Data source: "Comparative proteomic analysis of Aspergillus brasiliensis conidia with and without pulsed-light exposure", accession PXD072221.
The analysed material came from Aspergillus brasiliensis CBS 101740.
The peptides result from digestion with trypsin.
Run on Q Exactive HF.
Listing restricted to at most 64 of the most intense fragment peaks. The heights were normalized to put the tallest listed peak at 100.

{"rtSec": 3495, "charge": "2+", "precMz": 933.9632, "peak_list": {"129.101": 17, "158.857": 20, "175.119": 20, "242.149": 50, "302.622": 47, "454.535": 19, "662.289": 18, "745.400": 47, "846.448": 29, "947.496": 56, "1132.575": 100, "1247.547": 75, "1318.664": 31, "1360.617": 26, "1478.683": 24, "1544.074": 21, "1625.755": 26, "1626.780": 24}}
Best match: LQFC[Carbamidomethyl]SVGQTTPTLQMR (99%)
Molecular formula: C79H131N23O25S2 | Calculated monoisotopic mass: 1865.9128 Da | Bonds covered: 7 of 15 | Species: Aspergillus brasiliensis | Precursor neutral mass: 1865.912 Da
Identified fragments: y1 (175.12); b2 (242.15); y6 (745.40); y7 (846.45); y8 (947.50); y10 (1132.58); y12 (1318.66)